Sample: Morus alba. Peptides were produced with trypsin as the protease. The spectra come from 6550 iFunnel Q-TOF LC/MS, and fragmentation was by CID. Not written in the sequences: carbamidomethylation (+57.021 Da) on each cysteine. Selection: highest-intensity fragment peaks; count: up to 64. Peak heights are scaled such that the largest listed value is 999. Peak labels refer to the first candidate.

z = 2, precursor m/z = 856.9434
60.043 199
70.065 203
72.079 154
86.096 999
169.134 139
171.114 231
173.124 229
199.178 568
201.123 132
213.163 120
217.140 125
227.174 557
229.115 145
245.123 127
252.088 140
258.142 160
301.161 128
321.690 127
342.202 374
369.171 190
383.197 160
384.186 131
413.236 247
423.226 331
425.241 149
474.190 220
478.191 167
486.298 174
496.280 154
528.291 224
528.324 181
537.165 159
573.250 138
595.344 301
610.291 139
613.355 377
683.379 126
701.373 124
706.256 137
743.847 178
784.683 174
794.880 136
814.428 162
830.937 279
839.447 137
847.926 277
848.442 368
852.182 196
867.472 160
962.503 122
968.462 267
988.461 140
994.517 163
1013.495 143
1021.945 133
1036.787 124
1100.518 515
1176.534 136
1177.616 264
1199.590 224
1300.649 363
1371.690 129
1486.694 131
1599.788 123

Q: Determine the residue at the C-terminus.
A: It is lysine (K).

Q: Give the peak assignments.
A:
423.226	y3 +FEK
1013.495	y8
1100.518	y9 +S
1199.590	y10 +V
1300.649	y11 +T
1371.690	y12 +A
1486.694	y13 +D
743.847	y13^2
1599.788	y14 +L
227.174	b2 +LL
342.202	b3 +D
413.236	b4 +A
613.355	b6 +TV
814.428	b8 +SN
258.142	y2-H2O
496.280	b5-H2O
595.344	b6-H2O
199.178	a2
847.926	parent-H2O^2
848.442	parent-NH3^2
201.123	int TV
478.191	int SNFE
60.043	Imm-S
72.079	Imm-V
86.096	Imm-L/I

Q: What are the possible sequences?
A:
1. LLDATVSNFESIFEK, 0.99

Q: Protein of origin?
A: Thioredoxin-like protein Clot (L484_013059, W9QYW1, Morus notabilis), residues 5 to 19.